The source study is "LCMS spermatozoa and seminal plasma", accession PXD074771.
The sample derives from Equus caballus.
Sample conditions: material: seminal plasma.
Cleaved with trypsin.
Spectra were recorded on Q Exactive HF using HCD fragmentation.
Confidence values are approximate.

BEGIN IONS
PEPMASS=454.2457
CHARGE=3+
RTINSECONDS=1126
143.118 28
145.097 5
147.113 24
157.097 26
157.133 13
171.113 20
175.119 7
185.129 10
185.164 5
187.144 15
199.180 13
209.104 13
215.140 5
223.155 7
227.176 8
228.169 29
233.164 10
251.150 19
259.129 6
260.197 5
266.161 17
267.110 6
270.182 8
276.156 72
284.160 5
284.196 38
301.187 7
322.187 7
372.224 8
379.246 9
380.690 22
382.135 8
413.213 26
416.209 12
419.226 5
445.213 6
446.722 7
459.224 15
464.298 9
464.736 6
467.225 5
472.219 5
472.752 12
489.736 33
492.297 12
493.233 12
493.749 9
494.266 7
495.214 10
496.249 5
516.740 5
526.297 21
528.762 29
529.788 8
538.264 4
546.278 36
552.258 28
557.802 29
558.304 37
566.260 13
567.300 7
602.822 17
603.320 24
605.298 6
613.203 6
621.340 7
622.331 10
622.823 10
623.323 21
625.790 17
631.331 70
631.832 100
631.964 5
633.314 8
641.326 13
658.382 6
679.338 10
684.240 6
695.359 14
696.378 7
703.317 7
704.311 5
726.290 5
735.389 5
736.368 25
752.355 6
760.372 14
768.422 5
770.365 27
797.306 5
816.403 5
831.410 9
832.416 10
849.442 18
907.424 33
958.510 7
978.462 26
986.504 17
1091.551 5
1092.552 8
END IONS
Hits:
1. VGLLAHEDIHKE (99%)
Modified residues: none
Elemental formula: C60H97N17O19
Calculated monoisotopic mass: 1359.7147 Da
Mass error: +0.4 ppm
Explained intensity: 44%
Precursor neutral mass: 1359.715 Da
Residues whose order the peaks leave open: K11-E12
Explained peaks:
157.097,b2
259.129,y2-NH3
270.182,b3
276.156,y2
284.196,int(GLL)
322.187,int(LAH)
379.246,int(IHK)
382.135,int(HED)
413.213,y3
445.213,y7-H2O^2+
489.736,y8^2+
526.297,y4
546.278,y9^2+
602.822,y10^2+
603.320,y10^2+ iso1
622.331,y11-H2O^2+
622.823,y11-NH3^2+
623.323,y5-H2O
631.331,y11^2+
631.832,y11^2+ iso1
641.326,y5
752.355,y6-H2O
770.365,y6
907.424,y7
978.462,y8
1091.551,y9